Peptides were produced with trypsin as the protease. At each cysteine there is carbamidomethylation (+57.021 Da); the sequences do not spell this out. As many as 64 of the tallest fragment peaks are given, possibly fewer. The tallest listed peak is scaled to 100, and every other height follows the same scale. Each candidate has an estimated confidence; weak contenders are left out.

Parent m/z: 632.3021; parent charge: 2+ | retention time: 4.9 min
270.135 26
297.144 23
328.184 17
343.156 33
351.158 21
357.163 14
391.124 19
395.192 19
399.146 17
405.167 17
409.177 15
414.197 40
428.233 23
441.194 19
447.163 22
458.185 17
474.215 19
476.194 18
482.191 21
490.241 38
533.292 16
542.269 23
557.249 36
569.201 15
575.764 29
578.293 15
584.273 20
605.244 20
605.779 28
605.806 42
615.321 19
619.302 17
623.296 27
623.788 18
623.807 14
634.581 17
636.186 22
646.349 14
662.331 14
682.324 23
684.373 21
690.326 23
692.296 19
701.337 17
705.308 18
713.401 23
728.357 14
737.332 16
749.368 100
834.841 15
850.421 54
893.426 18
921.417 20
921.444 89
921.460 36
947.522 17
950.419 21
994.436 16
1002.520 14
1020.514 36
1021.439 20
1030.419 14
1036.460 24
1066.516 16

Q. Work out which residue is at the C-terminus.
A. Lysine [K].

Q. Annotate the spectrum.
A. 533.29 = y5; 662.33 = y6 +E; 749.37 = y7 +S; 850.42 = y8 +T; 921.46 = y9 +A; 1020.51 = y10 +V; 343.16 = b3 +DQV; 414.20 = b4 +A; 1002.52 = y10-18; 584.27 = b6-18; 623.30 = parent-18^2; 623.79 = parent-17^2

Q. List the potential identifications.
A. DQVATSESELGK
Chance of being right: 0.99

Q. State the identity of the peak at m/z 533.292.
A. The peak at m/z 533.292 is assigned to y5, which represents the last 5 residues (SELGK), charge 1+.

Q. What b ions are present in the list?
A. b3 and b4.

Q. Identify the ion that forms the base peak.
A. The ion y7 accounts for m/z 749.368: the last 7 residues (SESELGK), charge 1+.